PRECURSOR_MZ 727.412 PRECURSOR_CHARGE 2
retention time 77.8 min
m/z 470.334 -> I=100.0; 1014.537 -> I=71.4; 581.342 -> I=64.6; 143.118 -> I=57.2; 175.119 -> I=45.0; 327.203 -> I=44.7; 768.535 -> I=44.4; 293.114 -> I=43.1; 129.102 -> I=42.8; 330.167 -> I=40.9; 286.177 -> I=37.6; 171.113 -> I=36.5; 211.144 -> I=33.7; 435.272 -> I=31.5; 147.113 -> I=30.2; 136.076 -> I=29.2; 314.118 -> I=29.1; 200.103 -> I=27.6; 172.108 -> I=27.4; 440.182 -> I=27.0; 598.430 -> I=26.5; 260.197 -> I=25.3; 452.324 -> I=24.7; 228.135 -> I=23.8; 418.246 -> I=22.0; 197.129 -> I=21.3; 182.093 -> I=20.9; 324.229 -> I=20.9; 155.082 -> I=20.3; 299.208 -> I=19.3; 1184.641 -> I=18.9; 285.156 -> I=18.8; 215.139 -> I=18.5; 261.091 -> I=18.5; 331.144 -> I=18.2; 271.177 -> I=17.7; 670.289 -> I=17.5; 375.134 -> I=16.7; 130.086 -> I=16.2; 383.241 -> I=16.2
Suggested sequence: GIVGIGGATFPTHVK - very high
Molecular formula: C67H108N18O18
Monoisotopic mass: 1452.8089 Da
Explained intensity: 36%
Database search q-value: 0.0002
Order not fixed by the main ion series: G1-I2, G6-F10, P11-T12, H13-V14
What each peak is: 129.102 y(1)-H2O; 130.086 y(1)-NH3; 143.118 a(2); 147.113 y(1); 171.113 b(2); 228.135 int GIG; 285.156 int GIGG; 299.208 a(4); 327.203 b(4); 383.241 y(3); 581.342 y(5); 1014.537 y(10); 1184.641 y(12)
Looks chimeric with: QAMENLGIKPLIK, charge 2, m/z 727.92; its peaks: 200.103 b(2); 260.197 y(2); 331.144 b(3); 470.334 y(4); 598.430 y(5); 768.535 y(7)

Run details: The sample was sourced from Fusobacterium nucleatum subsp. nucleatum ATCC 23726. The sample: strain: ATCC 23726; material: cells; genome: NZ_CP028109.1. The digestion used trypsin. Instrument: Orbitrap Fusion; fragmentation: HCD.